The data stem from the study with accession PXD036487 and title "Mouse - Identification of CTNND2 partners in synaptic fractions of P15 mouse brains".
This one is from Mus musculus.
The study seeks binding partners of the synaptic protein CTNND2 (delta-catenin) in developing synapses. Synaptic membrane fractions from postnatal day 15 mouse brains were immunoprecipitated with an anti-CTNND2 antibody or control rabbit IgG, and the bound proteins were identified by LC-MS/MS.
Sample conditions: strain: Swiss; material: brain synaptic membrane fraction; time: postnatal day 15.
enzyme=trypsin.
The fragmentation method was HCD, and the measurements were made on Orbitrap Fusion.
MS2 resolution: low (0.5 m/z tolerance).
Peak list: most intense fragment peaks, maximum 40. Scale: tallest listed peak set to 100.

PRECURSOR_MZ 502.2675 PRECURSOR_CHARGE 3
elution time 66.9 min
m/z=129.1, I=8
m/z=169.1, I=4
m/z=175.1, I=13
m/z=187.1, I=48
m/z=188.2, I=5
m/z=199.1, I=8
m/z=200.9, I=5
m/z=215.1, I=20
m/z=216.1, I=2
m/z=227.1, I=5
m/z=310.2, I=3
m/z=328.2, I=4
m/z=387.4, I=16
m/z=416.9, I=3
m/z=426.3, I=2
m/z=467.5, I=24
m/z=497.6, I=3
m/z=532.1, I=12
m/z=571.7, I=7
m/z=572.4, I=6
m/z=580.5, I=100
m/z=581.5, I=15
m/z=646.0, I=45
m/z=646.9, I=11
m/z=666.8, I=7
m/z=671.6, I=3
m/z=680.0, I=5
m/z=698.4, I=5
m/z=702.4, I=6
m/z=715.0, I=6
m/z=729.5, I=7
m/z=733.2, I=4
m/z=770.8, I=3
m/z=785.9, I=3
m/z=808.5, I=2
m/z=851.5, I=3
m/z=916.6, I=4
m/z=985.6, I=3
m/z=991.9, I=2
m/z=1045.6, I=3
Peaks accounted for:
mz,ion
580.5,y9 2+
187.1,a2
646.0,y10 2+
467.5,y7 2+ or b8 2+
215.1,b2
387.4,y9 3+
175.1,y1
532.1,y8 2+
702.4,y5-NH3
916.6,y7-NH3
416.9,y6 2+
1045.6,y8-NH3
Assignment: DVMPETIFQIRR, probability 99%
Calculated mass: 1503.7868 Da | Mass error: -4.1 ppm | Matched intensity: 67% | Cleavages seen: 5 of 11 | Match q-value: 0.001 | Stretches of unproven order: D1-V2, E5-T6, I7-R11